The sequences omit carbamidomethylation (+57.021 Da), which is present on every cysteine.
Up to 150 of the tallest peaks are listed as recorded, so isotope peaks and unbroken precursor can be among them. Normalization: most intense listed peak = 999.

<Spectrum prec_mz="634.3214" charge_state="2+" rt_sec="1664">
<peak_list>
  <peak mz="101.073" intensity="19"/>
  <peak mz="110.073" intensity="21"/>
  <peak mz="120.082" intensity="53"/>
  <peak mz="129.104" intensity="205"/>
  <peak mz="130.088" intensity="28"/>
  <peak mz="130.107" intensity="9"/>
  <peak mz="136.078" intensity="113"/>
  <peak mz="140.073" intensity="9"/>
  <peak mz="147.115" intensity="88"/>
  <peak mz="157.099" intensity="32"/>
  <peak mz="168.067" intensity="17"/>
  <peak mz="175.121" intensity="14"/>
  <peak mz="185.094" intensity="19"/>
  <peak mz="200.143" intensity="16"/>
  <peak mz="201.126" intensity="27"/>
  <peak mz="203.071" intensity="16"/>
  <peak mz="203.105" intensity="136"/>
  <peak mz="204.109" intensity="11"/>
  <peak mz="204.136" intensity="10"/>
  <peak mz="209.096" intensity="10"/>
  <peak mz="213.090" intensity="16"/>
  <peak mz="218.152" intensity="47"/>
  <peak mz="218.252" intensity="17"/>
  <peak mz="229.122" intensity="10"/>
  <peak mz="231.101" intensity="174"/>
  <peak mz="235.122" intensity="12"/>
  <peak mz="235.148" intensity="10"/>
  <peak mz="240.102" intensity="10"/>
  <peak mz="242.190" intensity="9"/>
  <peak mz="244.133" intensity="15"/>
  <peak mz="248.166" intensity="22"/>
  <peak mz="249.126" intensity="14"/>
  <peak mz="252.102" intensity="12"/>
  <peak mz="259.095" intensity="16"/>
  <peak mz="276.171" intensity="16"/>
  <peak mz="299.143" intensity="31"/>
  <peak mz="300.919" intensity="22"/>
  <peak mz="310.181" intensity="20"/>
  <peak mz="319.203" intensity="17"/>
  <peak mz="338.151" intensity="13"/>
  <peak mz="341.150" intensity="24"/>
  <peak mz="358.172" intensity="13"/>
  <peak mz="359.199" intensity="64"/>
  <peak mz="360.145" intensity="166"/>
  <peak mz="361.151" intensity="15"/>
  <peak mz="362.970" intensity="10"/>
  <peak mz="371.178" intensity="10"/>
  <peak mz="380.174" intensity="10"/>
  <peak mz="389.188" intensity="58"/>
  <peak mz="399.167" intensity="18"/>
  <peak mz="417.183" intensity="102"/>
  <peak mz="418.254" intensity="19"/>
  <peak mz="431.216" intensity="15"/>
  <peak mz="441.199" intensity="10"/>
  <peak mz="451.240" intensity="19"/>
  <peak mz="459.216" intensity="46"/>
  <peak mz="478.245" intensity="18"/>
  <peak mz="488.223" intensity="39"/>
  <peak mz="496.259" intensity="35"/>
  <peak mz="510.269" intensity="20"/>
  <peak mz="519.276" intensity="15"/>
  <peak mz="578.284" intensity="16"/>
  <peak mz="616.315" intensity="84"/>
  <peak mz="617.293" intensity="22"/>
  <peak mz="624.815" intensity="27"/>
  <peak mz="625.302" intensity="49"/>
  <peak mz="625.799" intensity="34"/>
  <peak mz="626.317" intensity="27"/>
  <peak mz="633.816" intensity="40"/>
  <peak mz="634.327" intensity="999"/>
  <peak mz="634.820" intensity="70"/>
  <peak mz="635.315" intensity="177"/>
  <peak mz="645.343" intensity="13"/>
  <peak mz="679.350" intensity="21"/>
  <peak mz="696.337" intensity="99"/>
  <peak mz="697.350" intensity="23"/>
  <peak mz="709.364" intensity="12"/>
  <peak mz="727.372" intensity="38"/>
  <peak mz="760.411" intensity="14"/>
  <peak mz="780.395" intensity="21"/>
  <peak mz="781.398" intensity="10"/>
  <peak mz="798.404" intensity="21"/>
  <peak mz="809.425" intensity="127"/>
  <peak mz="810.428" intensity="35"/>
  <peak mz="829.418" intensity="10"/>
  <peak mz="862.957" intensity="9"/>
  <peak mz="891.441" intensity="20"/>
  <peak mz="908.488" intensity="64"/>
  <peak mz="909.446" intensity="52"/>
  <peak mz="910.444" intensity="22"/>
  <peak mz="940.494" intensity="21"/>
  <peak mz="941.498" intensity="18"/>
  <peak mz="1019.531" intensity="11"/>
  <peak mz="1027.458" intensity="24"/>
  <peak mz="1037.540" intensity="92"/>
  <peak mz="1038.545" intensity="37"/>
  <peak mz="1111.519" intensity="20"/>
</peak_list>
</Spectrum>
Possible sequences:
1. TEEVIAEHPDK, 99%
Formula: C54H86N14O21; Monoisotopic mass: 1266.6092 Da; Share of listed intensity explained: 40%; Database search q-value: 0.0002; From protein: 6-phosphogluconate dehydrogenase, decarboxylating (gndA, A0AAW9K7Q2); Protein positions: 39-49; Protein's organism: Carnobacterium maltaromaticum; Neutral mass: 1266.628 Da; Order not fixed by the main ion series: T1-E2, P9-D10
Fragment assignments:
147.12 y1
359.20 y3
496.26 y4
625.30 y5
696.34 y6
809.43 y7
908.49 y8
1037.54 y9
519.28 y9²⁺
231.10 b2
360.15 b3
459.22 b4
909.45 b8
129.10 y1-H2O
130.09 y1-NH3
244.13 y2-H2O
478.25 y4-H2O
1019.53 y9-H2O
510.27 y9-H2O²⁺
213.09 b2-H2O
891.44 b8-H2O
203.11 a2
431.22 a4
201.13 EV-CO internal
229.12 EV internal
235.12 HP internal
259.10 EE internal
338.15 AEH internal
110.07 imm(H)
130.11 y1-H2O iso1
204.11 a2 iso1
361.15 b3 iso1
810.43 y7 iso1
910.44 b8 iso1
1038.55 y9 iso1

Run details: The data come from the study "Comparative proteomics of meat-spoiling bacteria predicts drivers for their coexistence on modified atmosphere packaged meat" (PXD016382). Digestion was done with trypsin. Spectra were recorded on Q Exactive HF-X using HCD fragmentation.